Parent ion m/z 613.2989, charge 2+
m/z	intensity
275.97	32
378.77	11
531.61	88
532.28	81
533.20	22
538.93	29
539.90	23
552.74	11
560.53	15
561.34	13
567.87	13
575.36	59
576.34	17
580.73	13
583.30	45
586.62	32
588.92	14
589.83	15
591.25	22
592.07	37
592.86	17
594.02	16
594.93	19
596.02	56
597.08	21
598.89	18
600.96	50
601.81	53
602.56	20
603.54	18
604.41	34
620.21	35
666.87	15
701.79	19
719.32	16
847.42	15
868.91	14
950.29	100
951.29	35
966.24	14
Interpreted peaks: y6 = 620.21, y7 +V = 719.32, y8 +Q = 847.42, y9 +C = 950.29, b2 +FQ = 275.97, b9 = 966.24, p-H2O²⁺ = 604.41, y9 isotope = 951.29
Sequences that fit:
1) FQCQVSGTDLK: 99%
Matched intensity: 24%; Precursor neutral mass: 1224.583 Da

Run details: Peptides were produced with trypsin as the protease. Fragmentation was done with CID. Fragment m/z values are accurate only to about 0.5.